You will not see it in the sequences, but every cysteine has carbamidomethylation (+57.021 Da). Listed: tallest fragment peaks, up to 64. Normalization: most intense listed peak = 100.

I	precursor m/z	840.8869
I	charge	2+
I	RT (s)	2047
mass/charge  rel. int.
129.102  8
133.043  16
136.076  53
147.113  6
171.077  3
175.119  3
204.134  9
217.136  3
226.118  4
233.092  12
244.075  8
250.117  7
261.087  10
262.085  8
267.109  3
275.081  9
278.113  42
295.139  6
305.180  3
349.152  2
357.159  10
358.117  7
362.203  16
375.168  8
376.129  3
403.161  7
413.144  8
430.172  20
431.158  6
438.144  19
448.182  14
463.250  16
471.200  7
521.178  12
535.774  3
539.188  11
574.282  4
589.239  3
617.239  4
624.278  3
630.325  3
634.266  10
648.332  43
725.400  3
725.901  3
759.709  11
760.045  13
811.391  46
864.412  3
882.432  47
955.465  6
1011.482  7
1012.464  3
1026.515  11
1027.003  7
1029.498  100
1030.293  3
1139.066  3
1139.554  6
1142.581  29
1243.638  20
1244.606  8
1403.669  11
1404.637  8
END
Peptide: YNCTIFAYGQTGTGK, very strong
Formula: C74H109N19O24S | Precursor error: -1.3 ppm | Intensity explained: 76% | Backbone bonds with an ion: 12 of 14 | Protein: Kinesin-like protein KIF11 (KIF11, P52732) | Position in protein: 97-111 | Organism: Homo sapiens | Measured neutral mass: 1679.759 Da | Order not shown by the fragments: Y1-N2, G9-Q10
Fragment annotation: 129.10: y1-H2O, 133.04: immonium C(cam), 136.08: immonium Y, 147.11: y1, 204.13: y2, 244.08: internal-CT-H2O, 250.12: a2, 261.09: b2-NH3, 262.09: internal-CT, 275.08: internal-NC, 278.11: b2, 305.18: y3, 349.15: internal-YGQ, 357.16: internal-CTI-H2O, 358.12: internal-NCT-H2O, 362.20: y4, 375.17: internal-CTI, 376.13: internal-NCT, 438.14: b3, 463.25: y5, 521.18: b4-H2O, 539.19: b4, 574.28: y6-NH3, 630.33: y7-H2O, 634.27: b5-H2O, 648.33: y7, 811.39: y8, 864.41: y9-H2O, 882.43: y9, 1011.48: y10-H2O, 1012.46: y10-NH3, 1029.50: y10, 1142.58: y11, 1243.64: y12, 1403.67: y13

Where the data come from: Derived from Homo sapiens. Tandem mass spectra were obtained by HCD.